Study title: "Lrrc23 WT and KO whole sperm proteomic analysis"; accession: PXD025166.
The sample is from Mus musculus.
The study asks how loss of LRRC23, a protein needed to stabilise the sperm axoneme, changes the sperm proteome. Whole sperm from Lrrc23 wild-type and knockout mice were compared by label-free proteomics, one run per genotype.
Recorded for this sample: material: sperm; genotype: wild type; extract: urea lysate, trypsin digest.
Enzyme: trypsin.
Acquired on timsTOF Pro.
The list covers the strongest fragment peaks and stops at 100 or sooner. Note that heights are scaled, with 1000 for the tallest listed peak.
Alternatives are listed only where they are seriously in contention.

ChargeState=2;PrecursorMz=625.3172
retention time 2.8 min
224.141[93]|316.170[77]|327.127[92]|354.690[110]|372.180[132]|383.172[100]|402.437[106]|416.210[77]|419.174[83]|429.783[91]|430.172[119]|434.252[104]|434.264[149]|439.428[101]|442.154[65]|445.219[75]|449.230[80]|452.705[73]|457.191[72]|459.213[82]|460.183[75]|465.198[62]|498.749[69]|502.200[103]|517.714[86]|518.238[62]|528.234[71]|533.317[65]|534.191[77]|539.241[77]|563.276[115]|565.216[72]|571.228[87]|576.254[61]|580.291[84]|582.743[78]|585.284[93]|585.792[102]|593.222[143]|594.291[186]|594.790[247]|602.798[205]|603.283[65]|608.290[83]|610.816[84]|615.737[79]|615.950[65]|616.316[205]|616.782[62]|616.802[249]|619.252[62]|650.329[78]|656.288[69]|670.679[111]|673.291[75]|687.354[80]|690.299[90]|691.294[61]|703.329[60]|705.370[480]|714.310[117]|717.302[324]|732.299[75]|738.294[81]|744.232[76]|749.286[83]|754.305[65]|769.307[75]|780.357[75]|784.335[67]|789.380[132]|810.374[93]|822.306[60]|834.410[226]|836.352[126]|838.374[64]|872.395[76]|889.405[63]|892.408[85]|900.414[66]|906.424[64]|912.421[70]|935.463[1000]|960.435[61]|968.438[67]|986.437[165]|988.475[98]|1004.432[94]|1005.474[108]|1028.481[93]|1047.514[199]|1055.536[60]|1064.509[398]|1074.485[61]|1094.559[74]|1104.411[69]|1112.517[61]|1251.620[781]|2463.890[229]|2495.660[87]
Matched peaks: y6-17^2 316.170 | b3 416.210 | y4 434.264 | b8^2 459.213 | b4-17 528.234 | parent-18^2 616.316 | parent-17^2 616.802 | y7-18 687.354 | y7 705.370 | b6 717.302 | y8 834.410 | y9 935.463 | b9-18 986.437 | y10 1064.509
Candidate: (+57.02)-KETEGDVTSVK (more likely than not) / K(+57.02)ETEGDVTSVK (less likely)
Precursor neutral mass: 1248.620 Da